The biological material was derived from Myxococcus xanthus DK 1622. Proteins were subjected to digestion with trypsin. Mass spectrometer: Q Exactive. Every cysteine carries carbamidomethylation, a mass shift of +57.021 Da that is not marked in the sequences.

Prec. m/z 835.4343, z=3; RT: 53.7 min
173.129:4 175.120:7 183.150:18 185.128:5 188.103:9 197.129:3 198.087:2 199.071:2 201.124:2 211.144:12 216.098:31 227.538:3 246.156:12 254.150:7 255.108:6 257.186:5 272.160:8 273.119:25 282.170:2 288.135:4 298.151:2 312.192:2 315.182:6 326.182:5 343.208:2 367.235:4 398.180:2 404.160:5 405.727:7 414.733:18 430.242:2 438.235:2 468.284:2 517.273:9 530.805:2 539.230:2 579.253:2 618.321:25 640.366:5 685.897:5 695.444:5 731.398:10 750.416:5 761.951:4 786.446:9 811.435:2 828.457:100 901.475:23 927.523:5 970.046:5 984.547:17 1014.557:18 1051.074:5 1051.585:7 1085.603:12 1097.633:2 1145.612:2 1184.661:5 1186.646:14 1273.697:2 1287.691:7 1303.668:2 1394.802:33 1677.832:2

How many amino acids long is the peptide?
24 residues in total.

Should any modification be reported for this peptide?
No reportable modification.

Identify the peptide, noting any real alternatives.
NTGMYGATWKPLSLGVPLTSSPAR (confident)

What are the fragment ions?
173.129 → internal LS-CO
175.120 → y1
183.150 → internal PL-CO
188.103 → a2
197.129 → internal VP
198.087 → b2-H2O
199.071 → b2-NH3
201.124 → internal LS
211.144 → internal PL
216.098 → b2
246.156 → y2
254.150 → internal GVP
255.108 → b3-H2O
273.119 → b3
288.135 → internal TW
312.192 → internal PLT
315.182 → internal WK
326.182 → y3-NH3
343.208 → y3
367.235 → internal LGVP
404.160 → b4
405.727 → y8-H2O++
414.733 → y8++
430.242 → y4
468.284 → internal PLSLG
517.273 → y5
618.321 → y6
640.366 → y13-H2O++
731.398 → y7
761.951 → y15++
811.435 → y8-NH3
828.457 → y8
927.523 → y9
984.547 → y10
1051.074 → y20++
1097.633 → y11
1184.661 → y12
1394.802 → y14

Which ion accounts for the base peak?
m/z 828.457 is identified as y8, representing the last 8 residues (PLTSSPAR), charge 1+.

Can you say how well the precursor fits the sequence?
Since the calculated m/z is 835.4371, the error works out to -3.3 ppm.

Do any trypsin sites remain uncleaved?
None.